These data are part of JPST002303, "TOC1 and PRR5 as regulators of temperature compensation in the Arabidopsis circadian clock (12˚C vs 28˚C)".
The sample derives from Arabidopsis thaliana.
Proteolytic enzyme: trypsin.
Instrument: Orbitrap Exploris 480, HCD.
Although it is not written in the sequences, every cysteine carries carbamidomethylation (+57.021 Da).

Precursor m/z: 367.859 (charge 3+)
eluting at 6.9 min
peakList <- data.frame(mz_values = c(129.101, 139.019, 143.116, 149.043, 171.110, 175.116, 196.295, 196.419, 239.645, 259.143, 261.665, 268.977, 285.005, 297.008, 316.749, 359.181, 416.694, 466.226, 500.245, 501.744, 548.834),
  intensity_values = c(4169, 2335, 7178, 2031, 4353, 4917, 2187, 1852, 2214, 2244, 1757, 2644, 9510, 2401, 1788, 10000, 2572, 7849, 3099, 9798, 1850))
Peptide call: VAVDAEEGRR, 0.99
Monoisotopic mass: 1100.5574 Da | Cleavages seen: 6 of 9 | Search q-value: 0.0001
Peak assignments:
143.116: a2
171.110: b2
175.116: y1
259.143: y4++
359.181: y6++
416.694: y7++
466.226: y8++
500.245: y4-NH3
501.744: y9++